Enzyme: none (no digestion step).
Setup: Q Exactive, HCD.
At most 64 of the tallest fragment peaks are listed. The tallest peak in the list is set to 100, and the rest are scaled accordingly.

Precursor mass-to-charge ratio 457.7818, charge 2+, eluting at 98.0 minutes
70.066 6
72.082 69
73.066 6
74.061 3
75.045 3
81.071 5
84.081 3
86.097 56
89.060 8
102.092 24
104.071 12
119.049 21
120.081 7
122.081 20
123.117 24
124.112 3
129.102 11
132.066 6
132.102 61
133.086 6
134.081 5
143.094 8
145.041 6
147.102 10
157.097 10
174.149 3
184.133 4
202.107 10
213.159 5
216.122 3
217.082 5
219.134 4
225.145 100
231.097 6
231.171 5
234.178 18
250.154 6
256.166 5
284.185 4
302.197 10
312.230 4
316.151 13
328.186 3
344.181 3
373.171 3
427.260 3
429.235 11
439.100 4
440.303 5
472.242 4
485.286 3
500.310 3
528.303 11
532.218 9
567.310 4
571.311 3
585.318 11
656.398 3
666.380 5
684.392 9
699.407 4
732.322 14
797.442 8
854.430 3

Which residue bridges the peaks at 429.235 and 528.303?
The residue matching the gap of 99.068 is valine (V), residue mass 99.068.

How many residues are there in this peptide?
Peptide length = 9 residues.

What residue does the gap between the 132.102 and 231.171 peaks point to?
Taking the difference yields 99.069, in agreement with valine (V), residue mass 99.068.

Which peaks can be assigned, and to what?
132.102 is y1, 231.171 is y2, 217.082 is b2, 316.151 is b3, 429.235 is b4, 528.303 is b5, 684.392 is b7, 213.159 is y2-18, 666.380 is b7-18, 74.061 is a1, 500.310 is a5, 656.398 is a7, 256.166 is int(VVG), 312.230 is int(VLV), 328.186 is int(DVL), 72.082 is imm(V), 86.097 is imm(L/I)

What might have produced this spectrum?
1. TDVLVVGVL [0.95]

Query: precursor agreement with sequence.
Expected m/z 457.7815; deviation +0.7 ppm.

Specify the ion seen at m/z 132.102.
That peak, m/z 132.102, is y1: the last residue (L), charge 1+.

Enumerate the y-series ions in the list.
y1 and y2.